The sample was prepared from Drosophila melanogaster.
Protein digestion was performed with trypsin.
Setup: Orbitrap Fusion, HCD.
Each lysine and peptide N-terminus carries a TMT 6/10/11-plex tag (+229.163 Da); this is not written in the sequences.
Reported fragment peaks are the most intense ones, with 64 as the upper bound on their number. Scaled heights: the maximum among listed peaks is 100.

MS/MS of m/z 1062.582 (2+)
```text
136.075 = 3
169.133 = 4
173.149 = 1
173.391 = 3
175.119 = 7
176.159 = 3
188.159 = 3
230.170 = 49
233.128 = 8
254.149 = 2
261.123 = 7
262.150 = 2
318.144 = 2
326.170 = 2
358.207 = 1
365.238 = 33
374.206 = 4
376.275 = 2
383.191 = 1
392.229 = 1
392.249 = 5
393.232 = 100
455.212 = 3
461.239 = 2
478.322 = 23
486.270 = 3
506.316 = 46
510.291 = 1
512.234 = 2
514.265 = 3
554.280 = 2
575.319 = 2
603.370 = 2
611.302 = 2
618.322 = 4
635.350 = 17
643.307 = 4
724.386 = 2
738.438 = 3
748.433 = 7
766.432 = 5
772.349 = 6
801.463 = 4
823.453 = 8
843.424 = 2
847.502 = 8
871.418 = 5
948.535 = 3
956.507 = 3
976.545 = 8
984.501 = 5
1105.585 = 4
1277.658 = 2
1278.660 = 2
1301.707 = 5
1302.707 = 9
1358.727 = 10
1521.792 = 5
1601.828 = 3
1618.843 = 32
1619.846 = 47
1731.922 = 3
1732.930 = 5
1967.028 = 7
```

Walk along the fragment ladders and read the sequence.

The precursor m/z of 1062.582 at charge 2+ translates to a neutral mass of 2123.149 Da.

y ladder (C-terminus first), start = water + proton (19.018):
y1 175.119: +156.101 = R
y2 262.150: +87.031 = S
y(n) 635.350: +373.200 = residues left unassigned
y(n) 748.433: +113.083 = L/I
y(n) 847.502: +99.069 = V
y(n) 976.545: +129.043 = E
y(n) 1105.585: +129.040 = E
y(n) 1301.707: +196.122 = a gap (could be P + V, in either order)
y(n) 1358.727: +57.020 = G
y(n) 1521.792: +163.065 = Y
y(n) 1618.843: +97.051 = P
y(n) 1731.922: +113.079 = L/I
The last y ion falls 392.23 short of MH+, which corresponds to Y with the terminal +229.16

b series read N-terminus first; origin at a proton (1.007):
b1 393.232: +392.225 = Y with the terminal +229.16
b2 506.316: +113.084 = L/I
b3 603.370: +97.054 = P
b4 766.432: +163.062 = Y
b5 823.453: +57.021 = G
b(n) 1277.658: +454.205 = residues left unassigned

What the steps support is YLPYG<gap 196.122>EEVL<gap 373.200>SR; they leave the rest open. Each L may be isoleucine.

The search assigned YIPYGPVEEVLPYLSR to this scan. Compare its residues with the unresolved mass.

The gap of 196.122 is PV, calculated 196.121.
The gap of 373.200 is PYL, calculated 373.200.
The peptide's calculated mass is 2123.151 Da.

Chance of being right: 99%
Peak assignments:
- 136.08: imm(Y)
- 175.12: y1
- 230.17: intact tag
- 233.13: PY-28 internal
- 254.15: GPV internal
- 261.12: PY internal
- 262.15: y2
- 318.14: PYG internal
- 326.17: PVE internal
- 358.21: y3-17
- 365.24: a1
- 374.21: IPY internal
- 383.19: GPVE internal
- 393.23: b1
- 455.21: PVEE internal
- 461.24: PYLS internal
- 478.32: a2
- 506.32: b2
- 514.27: PYGPV internal
- 554.28: PVEEV internal
- 603.37: b3
- 618.32: y5-17
- 635.35: y5
- 643.31: PYGPVE internal
- 738.44: a4
- 748.43: y6
- 766.43: b4
- 823.45: b5
- 847.50: y7
- 976.55: y8
- 1105.59: y9
- 1277.66: b9
- 1278.66: b9+i
- 1301.71: y11
- 1358.73: y12
- 1521.79: y13
- 1601.83: y14-17
- 1618.84: y14
- 1619.85: y14+i
- 1731.92: y15
- 1732.93: y15+i